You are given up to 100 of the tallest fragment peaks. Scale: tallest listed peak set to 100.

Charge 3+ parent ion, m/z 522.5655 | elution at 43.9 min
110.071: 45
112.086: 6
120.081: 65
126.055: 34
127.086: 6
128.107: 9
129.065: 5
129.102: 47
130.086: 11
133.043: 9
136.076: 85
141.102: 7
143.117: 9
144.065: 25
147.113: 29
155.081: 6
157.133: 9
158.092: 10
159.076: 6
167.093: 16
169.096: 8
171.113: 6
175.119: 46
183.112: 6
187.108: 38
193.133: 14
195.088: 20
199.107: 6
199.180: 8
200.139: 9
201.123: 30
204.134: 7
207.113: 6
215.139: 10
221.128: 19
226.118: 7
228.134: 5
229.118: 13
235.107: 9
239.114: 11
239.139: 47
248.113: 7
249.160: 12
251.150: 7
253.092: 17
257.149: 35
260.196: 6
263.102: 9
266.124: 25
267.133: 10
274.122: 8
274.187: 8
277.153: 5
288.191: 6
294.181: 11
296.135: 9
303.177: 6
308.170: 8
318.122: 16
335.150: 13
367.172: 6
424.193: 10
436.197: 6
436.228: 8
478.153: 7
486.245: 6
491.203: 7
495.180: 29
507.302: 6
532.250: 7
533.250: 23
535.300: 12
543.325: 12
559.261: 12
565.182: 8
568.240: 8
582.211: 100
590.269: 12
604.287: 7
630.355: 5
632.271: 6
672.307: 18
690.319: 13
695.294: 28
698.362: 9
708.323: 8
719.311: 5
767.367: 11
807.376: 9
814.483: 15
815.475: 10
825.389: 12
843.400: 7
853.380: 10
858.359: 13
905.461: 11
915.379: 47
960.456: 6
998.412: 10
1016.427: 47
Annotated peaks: 175.119 y1; 335.150 y2; 495.180 y3; 582.211 y4; 695.294 y5; 858.359 y6; 915.379 y7; 1016.427 y8; 708.323 b7; 436.197 b8^2+; 158.092 y1-17; 318.122 y2-17; 478.153 y3-17; 565.182 y4-17; 998.412 y8-18; 568.240 y9-18^2+; 632.271 y11-18^2+; 267.133 b2-18; 532.250 b5-18; 690.319 b7-18; 853.380 b8-18; 144.065 a1; 257.149 a2; 129.065 AG internal; 159.076 TG internal; 167.093 GH-28 internal; 183.112 LS-18 internal; 195.088 GH internal; 201.123 LS internal; 239.114 HT internal; 249.160 YL-28 internal; 266.124 AGH internal; 277.153 YL internal; 296.135 GHT internal; 367.172 AGHT internal; 110.071 H immonium; 112.086 R-17 immonium; 133.043 C(cam) immonium; 136.076 Y immonium
Putative peptide: [Acetyl]-ELAGHTGYLSC[Carbamidomethyl]C[Carbamidomethyl]R, probability 0.99
Modifications: acetylation on the N-terminus, carbamidomethylation on C11 and carbamidomethylation on C12 | Theoretical neutral mass: 1564.6762 Da | Precursor mass error: -1.0 ppm | Intensity explained: 51% | Taxon: Homo sapiens | Measured neutral mass: 1564.675 Da

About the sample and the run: Species sampled: Homo sapiens. Recorded for this sample: clinical group: histologically normal; time: adult; material: frontal cortex; extract: SDS-PAGE gel protein fractionation; method: gel fractionation, LTQ Orbitrap Elite; fraction: 18. Digestion was done with trypsin. Fragmentation type: HCD.